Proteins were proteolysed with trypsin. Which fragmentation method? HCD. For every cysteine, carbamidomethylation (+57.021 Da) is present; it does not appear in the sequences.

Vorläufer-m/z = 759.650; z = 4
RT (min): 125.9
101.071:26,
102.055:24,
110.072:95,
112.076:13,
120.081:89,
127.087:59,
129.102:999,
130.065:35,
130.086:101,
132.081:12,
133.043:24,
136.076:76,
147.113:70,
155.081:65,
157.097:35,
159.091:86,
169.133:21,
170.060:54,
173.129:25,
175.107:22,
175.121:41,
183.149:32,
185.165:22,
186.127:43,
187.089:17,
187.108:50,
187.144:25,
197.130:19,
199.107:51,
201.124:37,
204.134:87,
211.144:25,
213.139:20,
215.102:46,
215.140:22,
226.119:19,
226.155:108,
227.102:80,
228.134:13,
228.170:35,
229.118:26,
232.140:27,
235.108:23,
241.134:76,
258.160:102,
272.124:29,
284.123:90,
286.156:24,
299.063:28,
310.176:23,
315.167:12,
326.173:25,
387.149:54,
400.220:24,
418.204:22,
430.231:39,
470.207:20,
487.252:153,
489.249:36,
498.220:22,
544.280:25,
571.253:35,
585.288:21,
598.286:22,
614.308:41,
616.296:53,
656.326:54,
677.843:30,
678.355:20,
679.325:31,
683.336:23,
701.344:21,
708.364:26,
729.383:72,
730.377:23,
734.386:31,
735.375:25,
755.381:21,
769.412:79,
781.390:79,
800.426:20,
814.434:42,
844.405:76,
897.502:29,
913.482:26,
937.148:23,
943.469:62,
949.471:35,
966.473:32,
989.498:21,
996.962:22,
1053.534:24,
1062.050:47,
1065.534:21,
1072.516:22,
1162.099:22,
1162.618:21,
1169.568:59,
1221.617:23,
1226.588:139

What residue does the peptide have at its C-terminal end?
Lysine [K].

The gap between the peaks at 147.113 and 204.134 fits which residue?
Between the peaks lies a gap of 57.021, matching glycine (G), for which the residue mass is 57.021.

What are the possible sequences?
VKGDVDVSLPKVESDLKGPEVDIEGPEGK (99%)

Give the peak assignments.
{"129.102": "y1-H2O", "487.252": "y5", "1226.588": "y12", "130.086": "y1-NH3", "284.123": "internal GPE", "204.134": "y2", "844.405": "y8", "729.383": "y7", "147.113": "y1", "943.469": "y9", "1169.568": "y11", "656.326": "internal PKVESD", "387.149": "internal GDVD", "616.296": "y6", "187.108": "y2-NH3", "1062.050": "y20^2", "614.308": "b6", "430.231": "y4", "228.170": "b2", "949.471": "y18^2", "734.386": "y14^2", "677.843": "y13^2", "272.124": "internal GDV", "708.364": "y20^3", "913.482": "b9", "326.173": "internal PEV", "211.144": "b2-NH3", "102.055": "immonium E", "400.220": "b4", "1053.534": "y20-NH3^2", "1162.099": "y22^2", "598.286": "y6-H2O", "1072.516": "y10", "585.288": "y11^2", "755.381": "precursor-NH3^4", "800.426": "b8", "315.167": "y3-H2O"}